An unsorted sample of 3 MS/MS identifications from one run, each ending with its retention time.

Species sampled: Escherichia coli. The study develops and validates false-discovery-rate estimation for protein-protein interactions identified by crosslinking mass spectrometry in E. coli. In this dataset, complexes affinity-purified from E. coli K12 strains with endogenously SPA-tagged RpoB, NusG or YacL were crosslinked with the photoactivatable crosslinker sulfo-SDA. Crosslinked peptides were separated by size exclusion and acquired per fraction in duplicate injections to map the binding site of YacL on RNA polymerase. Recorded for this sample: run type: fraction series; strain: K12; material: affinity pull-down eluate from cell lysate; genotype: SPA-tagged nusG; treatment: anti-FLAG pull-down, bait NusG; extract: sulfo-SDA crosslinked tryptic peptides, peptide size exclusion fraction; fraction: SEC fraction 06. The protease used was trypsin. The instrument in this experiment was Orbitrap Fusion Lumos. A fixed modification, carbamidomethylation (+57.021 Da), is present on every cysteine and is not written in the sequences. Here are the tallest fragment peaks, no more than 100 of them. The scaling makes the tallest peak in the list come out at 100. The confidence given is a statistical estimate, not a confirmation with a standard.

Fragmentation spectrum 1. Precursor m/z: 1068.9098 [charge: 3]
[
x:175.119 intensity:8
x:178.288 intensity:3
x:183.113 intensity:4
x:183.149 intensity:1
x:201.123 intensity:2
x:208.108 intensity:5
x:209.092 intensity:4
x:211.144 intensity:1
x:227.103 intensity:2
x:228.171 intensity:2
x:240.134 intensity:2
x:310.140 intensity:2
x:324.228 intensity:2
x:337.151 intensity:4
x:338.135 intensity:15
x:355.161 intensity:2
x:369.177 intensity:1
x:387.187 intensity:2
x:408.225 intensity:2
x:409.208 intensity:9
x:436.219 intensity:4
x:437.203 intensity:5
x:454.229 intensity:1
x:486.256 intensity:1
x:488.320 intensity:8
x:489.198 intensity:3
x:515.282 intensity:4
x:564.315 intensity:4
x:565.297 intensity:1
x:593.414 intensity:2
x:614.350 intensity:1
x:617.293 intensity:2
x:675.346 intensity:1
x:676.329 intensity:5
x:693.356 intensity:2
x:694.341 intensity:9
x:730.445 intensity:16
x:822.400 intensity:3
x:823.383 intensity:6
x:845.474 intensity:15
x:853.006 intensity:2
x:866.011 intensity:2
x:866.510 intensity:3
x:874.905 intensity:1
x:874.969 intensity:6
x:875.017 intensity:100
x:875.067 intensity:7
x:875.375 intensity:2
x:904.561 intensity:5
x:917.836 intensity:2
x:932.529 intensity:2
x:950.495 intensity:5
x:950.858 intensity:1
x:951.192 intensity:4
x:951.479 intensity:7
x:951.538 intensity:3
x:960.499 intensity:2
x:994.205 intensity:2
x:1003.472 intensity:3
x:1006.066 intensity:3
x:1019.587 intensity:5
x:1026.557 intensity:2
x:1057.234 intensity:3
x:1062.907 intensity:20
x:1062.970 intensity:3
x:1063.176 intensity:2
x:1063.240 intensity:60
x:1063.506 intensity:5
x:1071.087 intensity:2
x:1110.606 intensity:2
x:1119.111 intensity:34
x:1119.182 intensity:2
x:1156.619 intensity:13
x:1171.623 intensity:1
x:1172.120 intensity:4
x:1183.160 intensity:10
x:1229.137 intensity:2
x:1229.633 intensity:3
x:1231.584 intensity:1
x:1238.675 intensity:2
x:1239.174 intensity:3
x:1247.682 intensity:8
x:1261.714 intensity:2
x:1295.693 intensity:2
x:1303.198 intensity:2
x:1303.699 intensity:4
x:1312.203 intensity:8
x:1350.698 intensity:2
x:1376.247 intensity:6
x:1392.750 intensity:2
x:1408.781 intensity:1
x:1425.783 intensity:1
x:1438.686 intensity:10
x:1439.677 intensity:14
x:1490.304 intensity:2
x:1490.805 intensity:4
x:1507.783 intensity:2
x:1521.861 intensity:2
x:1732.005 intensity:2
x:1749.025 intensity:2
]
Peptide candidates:
  QPEVKEEKPEFDPILLRPVDDLELTVR 99%
Fragment annotation: [(175.119, "y1"), (183.113, "int. TV-H2O"), (183.149, "int. PI-CO"), (201.123, "int. TV"), (208.108, "b2-H2O"), (209.092, "b2-NH3"), (211.144, "int. PI"), (227.103, "int. PE"), (228.171, "int. VK"), (324.228, "int. PIL"), (337.151, "b3-H2O"), (338.135, "b3-NH3"), (355.161, "b3"), (369.177, "int. KEE-H2O"), (387.187, "int. KEE"), (436.219, "b4-H2O"), (437.203, "b4-NH3"), (454.229, "b4"), (486.256, "int. EVKE"), (488.320, "y4"), (489.198, "int. PEFD"), (515.282, "int. KEEK"), (564.315, "b5-H2O"), (565.297, "b5-NH3"), (593.414, "int. PILLR"), (693.356, "b6-H2O"), (694.341, "b6-NH3"), (730.445, "y6"), (822.400, "b7-H2O"), (823.383, "b7-NH3"), (845.474, "y7"), (866.011, "y15-H2O++"), (866.510, "y15-NH3++"), (875.017, "y15++"), (932.529, "y16++"), (950.495, "b8-H2O"), (950.858, "y24+++"), (951.192, "y24+++ M+1"), (951.479, "b8-NH3"), (960.499, "y8"), (1006.066, "y17++"), (1062.907, "prec-H2O+++"), (1063.240, "prec-NH3+++"), (1110.606, "y19-NH3++"), (1119.111, "y19++"), (1156.619, "y10"), (1171.623, "b20-H2O++"), (1172.120, "b20-NH3++"), (1183.160, "y20++"), (1229.137, "b21-H2O++"), (1229.633, "b21-NH3++"), (1238.675, "y21-H2O++"), (1239.174, "y21-NH3++"), (1247.682, "y21++"), (1295.693, "y11-NH3"), (1303.198, "y22-H2O++"), (1303.699, "y22-NH3++"), (1312.203, "y22++"), (1350.698, "b23-NH3++"), (1376.247, "y23++"), (1408.781, "y12-NH3"), (1438.686, "b12-H2O"), (1439.677, "b12-NH3"), (1490.304, "y25++"), (1490.805, "y25++ M+1"), (1521.861, "y13-NH3"), (1732.005, "y15-NH3"), (1749.025, "y15")]
Recorded at 44.3 min

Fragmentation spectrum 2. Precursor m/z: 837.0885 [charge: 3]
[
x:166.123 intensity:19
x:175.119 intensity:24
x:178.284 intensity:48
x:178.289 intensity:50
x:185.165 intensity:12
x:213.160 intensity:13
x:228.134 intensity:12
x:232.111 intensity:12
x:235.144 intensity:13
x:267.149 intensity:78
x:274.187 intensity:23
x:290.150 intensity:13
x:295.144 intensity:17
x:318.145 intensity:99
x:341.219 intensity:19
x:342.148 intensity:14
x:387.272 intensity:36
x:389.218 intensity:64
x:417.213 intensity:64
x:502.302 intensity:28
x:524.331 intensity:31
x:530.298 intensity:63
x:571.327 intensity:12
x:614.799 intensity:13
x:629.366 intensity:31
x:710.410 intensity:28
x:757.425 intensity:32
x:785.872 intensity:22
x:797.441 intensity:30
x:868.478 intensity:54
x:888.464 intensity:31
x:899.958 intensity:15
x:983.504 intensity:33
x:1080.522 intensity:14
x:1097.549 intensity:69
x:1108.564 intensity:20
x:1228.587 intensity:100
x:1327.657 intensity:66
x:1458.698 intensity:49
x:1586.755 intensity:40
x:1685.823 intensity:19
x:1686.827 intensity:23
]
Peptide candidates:
  FFPGYVLVQMVMNDASWHLVR 99%
Fragment annotation: [(175.119, "y1"), (185.165, "int. VL-CO"), (213.160, "int. VL"), (228.134, "int. VQ"), (267.149, "a2"), (274.187, "y2"), (295.144, "b2"), (318.145, "int. PGY"), (341.219, "int. LVQ"), (387.272, "y3"), (417.213, "int. PGYV"), (524.331, "y4"), (530.298, "int. PGYVL"), (614.799, "y10++"), (629.366, "int. PGYVLV"), (710.410, "y5"), (797.441, "y6"), (868.478, "y7"), (899.958, "y15++"), (983.504, "y8"), (1080.522, "y9-NH3"), (1097.549, "y9"), (1228.587, "y10"), (1327.657, "y11"), (1458.698, "y12"), (1586.755, "y13"), (1685.823, "y14"), (1686.827, "y14 M+1")]
Recorded at 88.0 min

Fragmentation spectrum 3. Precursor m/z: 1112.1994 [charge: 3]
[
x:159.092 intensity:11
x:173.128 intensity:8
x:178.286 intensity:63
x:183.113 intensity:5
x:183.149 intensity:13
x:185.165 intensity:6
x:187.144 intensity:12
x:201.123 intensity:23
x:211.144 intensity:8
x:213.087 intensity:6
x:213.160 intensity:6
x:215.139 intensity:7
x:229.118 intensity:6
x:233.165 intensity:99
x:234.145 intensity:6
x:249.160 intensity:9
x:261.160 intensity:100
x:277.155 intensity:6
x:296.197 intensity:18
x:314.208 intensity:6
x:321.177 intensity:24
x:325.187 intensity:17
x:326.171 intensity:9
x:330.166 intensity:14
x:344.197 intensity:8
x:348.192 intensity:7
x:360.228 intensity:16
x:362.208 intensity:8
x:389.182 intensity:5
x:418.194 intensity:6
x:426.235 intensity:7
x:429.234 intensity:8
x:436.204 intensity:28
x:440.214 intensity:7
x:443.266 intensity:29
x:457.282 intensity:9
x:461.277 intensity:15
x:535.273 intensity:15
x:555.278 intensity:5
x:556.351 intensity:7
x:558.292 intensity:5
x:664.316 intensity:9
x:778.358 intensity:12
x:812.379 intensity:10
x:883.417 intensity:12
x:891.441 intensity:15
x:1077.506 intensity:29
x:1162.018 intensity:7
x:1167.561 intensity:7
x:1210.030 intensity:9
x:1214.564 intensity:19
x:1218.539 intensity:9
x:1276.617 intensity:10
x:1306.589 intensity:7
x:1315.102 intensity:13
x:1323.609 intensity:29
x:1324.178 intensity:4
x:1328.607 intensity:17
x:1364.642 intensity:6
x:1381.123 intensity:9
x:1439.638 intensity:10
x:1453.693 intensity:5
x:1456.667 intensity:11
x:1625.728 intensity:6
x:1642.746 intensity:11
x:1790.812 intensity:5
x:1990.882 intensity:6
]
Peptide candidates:
  FLVTIDPLNTETSNFWQNHGELNEVDSSK 99%
Fragment annotation: [(159.092, "imm W"), (173.128, "int. VT-CO"), (183.113, "int. VT-H2O"), (183.149, "int. PL-CO"), (185.165, "int. LV-CO"), (187.144, "int. TI-CO"), (201.123, "int. VT"), (211.144, "int. PL"), (213.087, "int. DP"), (213.160, "int. LV"), (215.139, "int. TI"), (229.118, "int. ID"), (233.165, "a2"), (234.145, "y2"), (261.160, "b2"), (296.197, "int. LVT-H2O"), (314.208, "int. LVT"), (321.177, "y3"), (325.187, "int. PLN"), (326.171, "int. IDP"), (330.166, "int. TID"), (360.228, "b3"), (418.194, "y4-H2O"), (426.235, "int. PLNT"), (429.234, "int. VTID"), (436.204, "y4"), (440.214, "int. DPLN"), (443.266, "b4-H2O"), (461.277, "b4"), (535.273, "y5"), (555.278, "int. PLNTE"), (556.351, "b5-H2O"), (664.316, "y6"), (778.358, "y7"), (891.441, "y8"), (1077.506, "y10"), (1210.030, "y21-NH3++"), (1214.564, "y11"), (1218.539, "y21++"), (1315.102, "y23-NH3++"), (1323.609, "y23++"), (1328.607, "y12"), (1381.123, "y24++"), (1439.638, "y13-NH3"), (1456.667, "y13"), (1625.728, "y14-NH3"), (1642.746, "y14"), (1990.882, "y17")]
Recorded at 57.7 min